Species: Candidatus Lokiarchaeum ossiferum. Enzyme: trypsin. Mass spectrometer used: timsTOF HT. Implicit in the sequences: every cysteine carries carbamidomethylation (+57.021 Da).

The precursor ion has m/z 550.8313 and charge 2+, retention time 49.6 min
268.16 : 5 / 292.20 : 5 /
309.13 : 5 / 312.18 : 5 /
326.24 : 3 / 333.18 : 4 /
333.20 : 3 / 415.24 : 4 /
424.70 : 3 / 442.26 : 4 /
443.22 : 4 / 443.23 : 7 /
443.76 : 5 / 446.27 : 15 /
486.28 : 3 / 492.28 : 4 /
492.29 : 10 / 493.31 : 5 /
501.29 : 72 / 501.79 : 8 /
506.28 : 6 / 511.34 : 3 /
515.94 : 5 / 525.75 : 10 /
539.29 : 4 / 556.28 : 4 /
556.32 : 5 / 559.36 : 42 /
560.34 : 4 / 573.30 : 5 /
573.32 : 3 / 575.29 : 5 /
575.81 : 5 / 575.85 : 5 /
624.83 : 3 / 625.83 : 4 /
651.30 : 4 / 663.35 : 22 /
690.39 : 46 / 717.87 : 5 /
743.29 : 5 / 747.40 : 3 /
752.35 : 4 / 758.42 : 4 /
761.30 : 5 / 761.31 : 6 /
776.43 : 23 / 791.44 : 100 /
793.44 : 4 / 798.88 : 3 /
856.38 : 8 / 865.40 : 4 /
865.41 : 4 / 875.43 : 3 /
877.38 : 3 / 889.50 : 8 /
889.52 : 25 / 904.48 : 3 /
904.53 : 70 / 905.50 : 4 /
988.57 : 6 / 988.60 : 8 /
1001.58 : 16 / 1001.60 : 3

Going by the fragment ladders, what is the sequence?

The 2+ precursor at m/z 550.8313 corresponds to a neutral mass of 1099.648 Da.

Here is the y series, read from the C-terminus and starting from water plus a proton (19.018):
y ion 446.27: +427.25 = a gap of unknown composition
y ion 559.36: +113.09 = L/I
y ion 690.39: +131.03 = M
y ion 791.44: +101.05 = T
y ion 904.53: +113.09 = L/I
y ion 1001.58: +97.05 = P
Remainder from the last y ion to MH+: 99.08 = V

Combined: VPLTML{427.25}. These steps give only the mass of each gap. L is written for L/I.

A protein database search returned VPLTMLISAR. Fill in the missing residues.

ISAR accounts for the 427.25 gap (calc. 427.254).
Total: 1099.642 Da calculated, 1099.648 Da from the precursor.

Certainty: almost certain
Explained peaks: b(3)-H2O (292.20), internal PLTM (443.23), y(8)-H2O²⁺ (443.76), y(4) (446.27), y(9)-H2O²⁺ (492.29), y(9)²⁺ (501.29), internal PLTML (556.32), y(5) (559.36), y(6) (690.39), y(7) (791.44), y(8) (904.53), y(9) (1001.58)